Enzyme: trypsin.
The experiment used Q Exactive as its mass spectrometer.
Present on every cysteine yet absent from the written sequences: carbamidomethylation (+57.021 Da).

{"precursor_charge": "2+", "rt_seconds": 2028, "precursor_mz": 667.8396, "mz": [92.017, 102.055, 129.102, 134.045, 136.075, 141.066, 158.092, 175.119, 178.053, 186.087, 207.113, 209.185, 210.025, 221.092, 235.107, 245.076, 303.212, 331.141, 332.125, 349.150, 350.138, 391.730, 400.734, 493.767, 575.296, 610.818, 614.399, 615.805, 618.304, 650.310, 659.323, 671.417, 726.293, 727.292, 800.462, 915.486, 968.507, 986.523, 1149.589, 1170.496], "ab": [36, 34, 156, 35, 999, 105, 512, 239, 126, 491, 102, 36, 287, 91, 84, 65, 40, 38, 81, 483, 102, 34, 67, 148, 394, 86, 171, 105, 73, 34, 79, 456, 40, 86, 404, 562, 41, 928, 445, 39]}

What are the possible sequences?
NAYADEGPTLKR (confidence 0.99)

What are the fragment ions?
m/z 175.119: y1
m/z 303.212: y2
m/z 614.399: y5
m/z 671.417: y6
m/z 800.462: y7
m/z 400.734: y7++
m/z 915.486: y8
m/z 986.523: y9
m/z 493.767: y9++
m/z 1149.589: y10
m/z 575.296: y10++
m/z 610.818: y11++
m/z 186.087: b2
m/z 349.150: b3
m/z 391.730: y7-H2O++
m/z 968.507: y9-H2O
m/z 331.141: b3-H2O
m/z 332.125: b3-NH3
m/z 158.092: a2
m/z 659.323: parent-NH3++
m/z 207.113: internal AY-CO
m/z 235.107: internal AY
m/z 245.076: internal DE
m/z 102.055: E immonium
m/z 136.075: Y immonium

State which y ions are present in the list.
y1, y2, y5, y6, y7, y8, y9, y10 and y11.

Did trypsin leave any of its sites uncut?
1 missed, following K11.

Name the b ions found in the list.
b2 and b3.